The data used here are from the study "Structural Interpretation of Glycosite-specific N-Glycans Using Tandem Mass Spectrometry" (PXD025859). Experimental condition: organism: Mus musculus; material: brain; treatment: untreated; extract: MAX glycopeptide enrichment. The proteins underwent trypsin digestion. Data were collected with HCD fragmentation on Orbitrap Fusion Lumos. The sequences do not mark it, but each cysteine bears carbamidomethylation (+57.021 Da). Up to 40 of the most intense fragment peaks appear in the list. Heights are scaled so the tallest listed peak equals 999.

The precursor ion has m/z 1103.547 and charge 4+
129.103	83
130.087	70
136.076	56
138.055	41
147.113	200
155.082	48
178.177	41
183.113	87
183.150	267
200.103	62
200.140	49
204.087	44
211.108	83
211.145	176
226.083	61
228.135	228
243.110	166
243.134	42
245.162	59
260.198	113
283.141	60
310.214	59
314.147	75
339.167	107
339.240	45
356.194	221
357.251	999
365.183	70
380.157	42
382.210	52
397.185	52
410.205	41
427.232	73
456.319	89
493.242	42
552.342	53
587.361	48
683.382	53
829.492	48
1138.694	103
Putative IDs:
1) LNQATVTSNRPGLFYGQCSEICGSNHSFM[+15.9949]PIVLEMVPLK (confidence 0.85)
Molecular formula: C192H304N52O59S4
Theoretical neutral mass: 4410.1269 Da
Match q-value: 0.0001
Labelled peaks: y3 at 357.251; int. PI-CO at 183.150; b2 at 228.135; b3 at 356.194; y1 at 147.113; int. PI at 211.145; int. NQ at 243.110; y2 at 260.198; b3-NH3 at 339.167; y10 at 1138.694; y4 at 456.319; y1-H2O at 129.103; b2-NH3 at 211.108; int. NQA at 314.147; b4 at 427.232; y1-NH3 at 130.087; int. QA at 200.103; int. PIV at 310.214; imm. Y at 136.076; int. PIVLE at 552.342; int. PIVLEM at 683.382; a2 at 200.140; y7 at 829.492; int. PG at 155.082; y5 at 587.361; y3-H2O at 339.240; int. EI at 243.134; b4-NH3 at 410.205